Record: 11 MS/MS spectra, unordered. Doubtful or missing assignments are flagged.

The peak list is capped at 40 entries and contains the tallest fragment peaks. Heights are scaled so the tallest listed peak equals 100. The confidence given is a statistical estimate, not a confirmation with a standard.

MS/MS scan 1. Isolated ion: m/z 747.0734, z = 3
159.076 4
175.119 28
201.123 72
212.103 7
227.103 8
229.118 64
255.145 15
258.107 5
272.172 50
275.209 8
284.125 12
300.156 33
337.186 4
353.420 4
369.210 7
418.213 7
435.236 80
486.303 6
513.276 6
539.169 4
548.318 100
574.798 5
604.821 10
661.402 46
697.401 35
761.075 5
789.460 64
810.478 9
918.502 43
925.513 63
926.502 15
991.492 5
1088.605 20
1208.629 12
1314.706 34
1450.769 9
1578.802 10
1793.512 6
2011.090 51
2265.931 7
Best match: VEALQRIDPEGLEQILYPR 0.99
Chemical formula: C100H163N27O31; Precursor mass error: -1.1 ppm; Intensity explained: 91%; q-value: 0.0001; Protein match: pyruvate, phosphate dikinase (ppdK, A0A060HQ59); Organism: Nitrososphaera viennensis; Order not fixed by the main ion series: V1-E2, L4-R6, P9-E10
Interpreted peaks: 175.119: y1; 201.123: a2; 227.103: internal PE; 229.118: b2; 255.145: y2-NH3; 258.107: internal EQ; 272.172: y2; 284.125: internal PEG; 300.156: b3; 418.213: y3-NH3; 435.236: y3; 513.276: internal QRID; 548.318: y4; 604.821: b11++; 661.402: y5; 697.401: b6; 789.460: y6; 810.478: b7; 918.502: y7; 925.513: b8; 1088.605: y9; 1208.629: b11; 1314.706: y11; 1450.769: b13; 1578.802: b14; 2011.090: y17

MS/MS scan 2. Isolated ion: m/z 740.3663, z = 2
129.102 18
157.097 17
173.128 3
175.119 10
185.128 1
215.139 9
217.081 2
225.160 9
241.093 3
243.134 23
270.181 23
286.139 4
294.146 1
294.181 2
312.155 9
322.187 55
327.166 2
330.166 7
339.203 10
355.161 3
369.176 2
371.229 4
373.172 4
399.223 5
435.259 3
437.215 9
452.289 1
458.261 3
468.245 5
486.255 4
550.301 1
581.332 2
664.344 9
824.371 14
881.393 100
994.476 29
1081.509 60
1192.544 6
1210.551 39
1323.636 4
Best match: GVIESIGC[Carbamidomethyl]NIDFR 0.99
Chemical formula: C63H102N18O21S; Precursor mass error: -0.5 ppm; Intensity explained: 90%; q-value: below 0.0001; Protein match: 2,3-bisphosphoglycerate-independent phosphoglycerate mutase (apgM, A0A060HI05); Organism: Nitrososphaera viennensis; Order not fixed by the main ion series: G1-V2
Interpreted peaks: 129.102: a2; 157.097: b2; 175.119: y1; 215.139: internal IE-CO; 217.081: internal ES; 243.134: internal IE; 270.181: b3; 312.155: internal IES-H2O; 322.187: y2; 330.166: internal IES; 371.229: a4; 399.223: b4; 437.215: y3; 458.261: a5; 468.245: b5-H2O; 486.255: b5; 550.301: y4; 581.332: b6-H2O; 664.344: y5; 824.371: y6; 881.393: y7; 994.476: y8; 1081.509: y9; 1192.544: y10-H2O; 1210.551: y10; 1323.636: y11

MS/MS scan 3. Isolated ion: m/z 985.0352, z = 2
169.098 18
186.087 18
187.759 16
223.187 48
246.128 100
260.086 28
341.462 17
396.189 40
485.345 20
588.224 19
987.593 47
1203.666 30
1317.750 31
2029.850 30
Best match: QGLDPAALTDPIIAEVFAK 0.60
Interpreted peaks: 186.087: b2; 396.189: b4-H2O; 987.593: y9; 1203.666: y11

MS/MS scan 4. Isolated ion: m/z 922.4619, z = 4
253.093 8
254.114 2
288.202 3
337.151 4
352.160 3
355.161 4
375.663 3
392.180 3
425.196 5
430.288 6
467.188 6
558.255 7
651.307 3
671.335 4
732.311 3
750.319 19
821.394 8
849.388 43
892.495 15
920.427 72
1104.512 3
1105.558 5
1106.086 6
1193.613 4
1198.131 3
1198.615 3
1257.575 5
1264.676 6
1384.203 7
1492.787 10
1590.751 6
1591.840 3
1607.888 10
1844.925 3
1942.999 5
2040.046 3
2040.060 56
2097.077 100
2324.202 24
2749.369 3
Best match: RSSSC[Carbamidomethyl]TAVAPSSTANLGPGYDVFGLALDALYDRVR 0.90
Chemical formula: C159H252N46O53S; Precursor mass error: +0.7 ppm; Intensity explained: 82%; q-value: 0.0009; Protein match: Homoserine kinase (thrB, A0A060HNB0); Organism: Nitrososphaera viennensis; Order not fixed by the main ion series: R1-A7, P10-S11, S12-T13, N15-L16, G19-D21, V22-D28, A29-D32, R33-R35
Interpreted peaks: 375.663: b7++; 392.180: internal LYD; 425.196: b8++; 430.288: y3; 558.255: internal PSSTAN; 732.311: b7-H2O; 750.319: b7; 821.394: a8; 849.388: b8; 892.495: y7; 920.427: b9; 1104.512: b11; 1198.131: y22++; 1384.203: y26++; 1590.751: b16; 1607.888: y14; 1942.999: y17; 2040.060: y18; 2097.077: y19; 2324.202: y21

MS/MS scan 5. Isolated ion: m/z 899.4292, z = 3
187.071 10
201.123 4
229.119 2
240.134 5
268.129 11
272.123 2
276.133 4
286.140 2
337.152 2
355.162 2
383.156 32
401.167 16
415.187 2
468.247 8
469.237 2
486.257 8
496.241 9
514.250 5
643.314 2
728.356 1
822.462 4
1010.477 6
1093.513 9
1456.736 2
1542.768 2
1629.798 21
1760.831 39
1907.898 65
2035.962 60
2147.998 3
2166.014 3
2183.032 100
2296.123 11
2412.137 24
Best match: EGVDIFQFMSSSSSSERPTQHIAR 0.90
Chemical formula: C114H178N34O40S; Precursor mass error: -0.1 ppm; Intensity explained: 86%; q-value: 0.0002; Protein match: Ornithine cyclodeaminase (NVIE_014030, A0A060HJE4); Organism: Nitrososphaera viennensis; Order not fixed by the main ion series: E1-G2, S11-R17, P18-R24
Interpreted peaks: 187.071: b2; 201.123: internal DI-CO; 229.119: internal DI; 268.129: b3-H2O; 272.123: internal GVD; 276.133: internal FQ; 286.140: b3; 383.156: b4-H2O; 401.167: b4; 486.257: a5; 496.241: b5-H2O; 514.250: b5; 643.314: b6-H2O; 822.462: y7; 1542.768: y14; 1629.798: y15; 1760.831: y16; 1907.898: y17; 2035.962: y18; 2166.014: y19-NH3; 2183.032: y19; 2296.123: y20

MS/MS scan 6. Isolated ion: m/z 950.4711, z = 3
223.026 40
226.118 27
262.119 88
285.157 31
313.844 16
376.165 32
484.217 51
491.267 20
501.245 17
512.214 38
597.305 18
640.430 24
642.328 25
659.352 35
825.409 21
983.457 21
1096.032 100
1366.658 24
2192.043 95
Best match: GLNFNLPQGDSQIVEIMKQMDC[Carbamidomethyl]AIK 0.60
Interpreted peaks: 285.157: b3; 376.165: internal NFN; 491.267: y4; 642.328: b6-NH3; 659.352: b6; 1096.032: y19++; 1366.658: y11

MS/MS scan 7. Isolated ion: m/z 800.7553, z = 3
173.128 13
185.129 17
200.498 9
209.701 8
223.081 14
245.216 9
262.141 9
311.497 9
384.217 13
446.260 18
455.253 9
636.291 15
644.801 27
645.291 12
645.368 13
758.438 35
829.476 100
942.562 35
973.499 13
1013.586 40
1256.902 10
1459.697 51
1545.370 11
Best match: SNDGIVHHLAEDVAIALAQAIDK 0.90
Chemical formula: C104H170N30O35; Precursor mass error: -0.2 ppm; Intensity explained: 66%; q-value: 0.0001; Protein match: Imidazoleglycerol-phosphate dehydratase (hisB, A0A060HJ64); Organism: Nitrososphaera viennensis; Order not fixed by the main ion series: S1-L9, A10-D12, A18-Q19, A20-I21, D22-K23
Interpreted peaks: 185.129: internal LA; 262.141: y2; 446.260: y4; 636.291: b12-NH3++; 644.801: b12++; 645.368: y6; 758.438: y7; 829.476: y8; 942.562: y9; 973.499: b9; 1013.586: y10

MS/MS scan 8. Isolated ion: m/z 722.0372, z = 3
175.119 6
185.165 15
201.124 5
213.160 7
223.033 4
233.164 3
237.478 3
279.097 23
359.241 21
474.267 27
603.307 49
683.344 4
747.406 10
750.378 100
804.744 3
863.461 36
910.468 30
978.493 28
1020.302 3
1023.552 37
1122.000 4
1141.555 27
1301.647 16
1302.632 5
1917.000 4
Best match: VLQKYDYIYDIFEDIAR 0.99
Chemical formula: C102H150N22O30; Precursor mass error: +0.4 ppm; Intensity explained: 92%; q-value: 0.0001; Protein match: Translation initiation factor 2 subunit alpha (eIf-2a, A0A060HM31); Organism: Nitrososphaera viennensis; Order not fixed by the main ion series: V1-L2, Q3-D6, I15-A16
Interpreted peaks: 175.119: y1; 185.165: a2; 213.160: b2; 279.097: internal YD; 359.241: y3; 474.267: y4; 603.307: y5; 747.406: b6; 750.378: y6; 863.461: y7; 910.468: b7; 978.493: y8; 1023.552: b8; 1141.555: y9; 1301.647: b10

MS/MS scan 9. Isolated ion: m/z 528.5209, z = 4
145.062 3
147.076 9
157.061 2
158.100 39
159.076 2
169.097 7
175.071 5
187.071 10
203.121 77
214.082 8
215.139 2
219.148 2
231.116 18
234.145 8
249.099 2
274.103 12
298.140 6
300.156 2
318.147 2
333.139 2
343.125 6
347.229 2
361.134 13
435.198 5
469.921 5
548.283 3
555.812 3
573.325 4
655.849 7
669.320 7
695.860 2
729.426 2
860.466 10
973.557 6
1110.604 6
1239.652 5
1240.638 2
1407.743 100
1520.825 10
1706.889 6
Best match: MVSSGEIPAEHLMRPEISK 0.99
Chemical formula: C90H151N25O29S2; Precursor mass error: -0.3 ppm; Intensity explained: 83%; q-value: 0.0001; Protein match: Sulfate adenylyltransferase (sat, A0A060HJQ1); Organism: Nitrososphaera viennensis; Order not fixed by the main ion series: M1-V2, G5-E6, P15-E16, S18-K19
Interpreted peaks: 145.062: internal SG; 147.076: internal SS-CO; 157.061: internal SS-H2O; 159.076: internal GE-CO; 169.097: internal PA; 175.071: internal SS; 187.071: internal GE; 203.121: a2; 231.116: b2; 234.145: y2; 274.103: internal SGE; 298.140: internal PAE; 300.156: internal GEI; 318.147: b3; 347.229: y3; 361.134: internal SSGE; 435.198: internal PAEH; 469.921: y12+++; 548.283: internal PAEHL; 555.812: y9++; 573.325: y5; 655.849: y11++; 695.860: y12-NH3++; 729.426: y6; 860.466: y7; 973.557: y8; 1110.604: y9; 1239.652: y10; 1407.743: y12; 1520.825: y13; 1706.889: y15

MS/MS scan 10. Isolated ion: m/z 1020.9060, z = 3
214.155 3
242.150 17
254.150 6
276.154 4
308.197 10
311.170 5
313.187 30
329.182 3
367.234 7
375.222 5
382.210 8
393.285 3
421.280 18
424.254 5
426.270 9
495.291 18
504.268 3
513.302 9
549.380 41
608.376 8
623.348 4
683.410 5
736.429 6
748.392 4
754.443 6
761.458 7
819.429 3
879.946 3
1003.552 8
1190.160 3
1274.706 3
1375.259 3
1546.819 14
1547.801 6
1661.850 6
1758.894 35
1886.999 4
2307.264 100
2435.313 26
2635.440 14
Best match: ALQLSLGAPPLIKPDGANTSIALAMLEVEK 0.99
Chemical formula: C137H234N34O42S; Precursor mass error: +0.7 ppm; Intensity explained: 89%; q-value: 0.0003; Protein match: DNA-directed RNA polymerase subunit Rpo6 (rpoK, A0A060HNC6); Organism: Nitrososphaera viennensis; Order not fixed by the main ion series: A1-Q3, P9-I12, G16-I21, A22-L23, M25-L26, E29-K30
Interpreted peaks: 214.155: internal LQ-CO; 242.150: internal LQ; 276.154: y2; 308.197: internal PPL; 311.170: internal QLS-H2O; 313.187: b3; 329.182: internal QLS; 375.222: y3; 421.280: internal PPLI; 426.270: b4; 495.291: b5-H2O; 504.268: y4; 513.302: b5; 549.380: internal PPLIK; 608.376: b6-H2O; 683.410: b7; 736.429: b8-H2O; 748.392: y6; 754.443: b8; 819.429: y7; 879.946: y17++; 1003.552: y9; 1274.706: y25++; 1546.819: y15; 1661.850: y16; 1758.894: y17; 1886.999: y18; 2307.264: y22; 2435.313: y24; 2635.440: y26

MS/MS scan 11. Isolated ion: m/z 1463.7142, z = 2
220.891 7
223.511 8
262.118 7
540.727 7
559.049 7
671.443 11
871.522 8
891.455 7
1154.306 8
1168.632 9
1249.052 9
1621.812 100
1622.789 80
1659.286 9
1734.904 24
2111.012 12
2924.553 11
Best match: FNLSGANLDMELPEETYMAEGLQIIK 0.60
Interpreted peaks: 262.118: b2; 671.443: y6; 871.522: y8; 1621.812: y14; 1734.904: y15

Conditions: Sample species: Nitrososphaera viennensis EN76. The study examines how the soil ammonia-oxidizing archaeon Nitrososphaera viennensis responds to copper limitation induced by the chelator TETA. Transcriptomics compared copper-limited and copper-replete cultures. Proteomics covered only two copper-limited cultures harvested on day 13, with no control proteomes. Digest: trypsin. What were the spectra measured on? Q Exactive Plus. Multiply charged fragments may be listed at their singly charged m/z, since the data were charge-deconvoluted.